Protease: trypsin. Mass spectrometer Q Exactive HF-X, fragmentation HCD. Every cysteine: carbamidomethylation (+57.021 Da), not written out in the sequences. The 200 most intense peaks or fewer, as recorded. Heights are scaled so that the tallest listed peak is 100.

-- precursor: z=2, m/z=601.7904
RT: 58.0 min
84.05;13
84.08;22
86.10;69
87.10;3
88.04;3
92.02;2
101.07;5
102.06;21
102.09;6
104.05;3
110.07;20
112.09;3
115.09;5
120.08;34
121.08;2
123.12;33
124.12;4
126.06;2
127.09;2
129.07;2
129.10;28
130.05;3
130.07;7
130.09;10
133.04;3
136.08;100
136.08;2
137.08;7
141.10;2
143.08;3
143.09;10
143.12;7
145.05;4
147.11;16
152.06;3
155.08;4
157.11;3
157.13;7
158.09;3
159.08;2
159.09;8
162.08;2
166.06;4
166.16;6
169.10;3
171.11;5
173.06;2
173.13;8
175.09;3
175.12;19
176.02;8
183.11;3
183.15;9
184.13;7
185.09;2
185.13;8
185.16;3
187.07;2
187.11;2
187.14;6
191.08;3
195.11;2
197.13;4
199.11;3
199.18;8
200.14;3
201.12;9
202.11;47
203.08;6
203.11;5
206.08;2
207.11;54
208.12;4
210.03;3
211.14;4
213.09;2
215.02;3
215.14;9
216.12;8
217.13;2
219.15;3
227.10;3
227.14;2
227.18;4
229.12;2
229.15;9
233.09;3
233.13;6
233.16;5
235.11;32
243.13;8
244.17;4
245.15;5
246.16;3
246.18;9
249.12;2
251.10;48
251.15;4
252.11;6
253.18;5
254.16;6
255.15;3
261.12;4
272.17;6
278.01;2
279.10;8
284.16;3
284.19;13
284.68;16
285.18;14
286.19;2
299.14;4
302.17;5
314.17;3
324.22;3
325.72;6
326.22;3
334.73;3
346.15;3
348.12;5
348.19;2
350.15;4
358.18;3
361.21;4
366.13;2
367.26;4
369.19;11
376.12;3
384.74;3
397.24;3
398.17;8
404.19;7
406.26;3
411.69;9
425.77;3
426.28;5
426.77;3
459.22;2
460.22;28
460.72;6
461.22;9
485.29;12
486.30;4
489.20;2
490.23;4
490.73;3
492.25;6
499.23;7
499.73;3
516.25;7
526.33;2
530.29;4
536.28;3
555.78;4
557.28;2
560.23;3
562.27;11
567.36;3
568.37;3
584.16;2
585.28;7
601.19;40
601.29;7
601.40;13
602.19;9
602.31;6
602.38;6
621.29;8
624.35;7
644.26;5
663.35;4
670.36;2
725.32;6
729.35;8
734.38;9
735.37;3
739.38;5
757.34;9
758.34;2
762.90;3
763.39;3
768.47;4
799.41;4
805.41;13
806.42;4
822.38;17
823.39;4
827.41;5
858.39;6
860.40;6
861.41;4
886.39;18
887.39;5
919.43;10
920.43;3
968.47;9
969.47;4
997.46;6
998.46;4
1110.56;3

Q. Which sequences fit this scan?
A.
#1 AYYAIEMDVK: 99%

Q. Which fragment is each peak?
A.
84.05,immonium E-H2O
84.08,immonium K-NH3
86.10,immonium L/I
87.10,immonium L/I 13C
88.04,immonium D
102.06,immonium E
104.05,immonium M
129.10,y1-H2O
130.09,y1-NH3
136.08,immonium Y
137.08,immonium Y 13C
147.11,y1
207.11,a2
208.12,a2 13C
229.15,y2-NH3
235.11,b2
246.18,y2
314.17,internal AIE
348.19,internal YAI
361.21,y3
376.12,internal EMD
398.17,b3
489.20,internal IEMD
492.25,y4
621.29,y5
734.38,y6
735.37,y6 13C
805.41,y7
806.42,y7 13C
968.47,y8
969.47,y8 13C

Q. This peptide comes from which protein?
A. START domain-containing protein (Esi_0006_0149, D8LQJ8), residues 199 to 208.

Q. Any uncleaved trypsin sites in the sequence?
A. The peptide contains none.

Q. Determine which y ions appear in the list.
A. y1, y2, y3, y4, y5, y6, y7 and y8.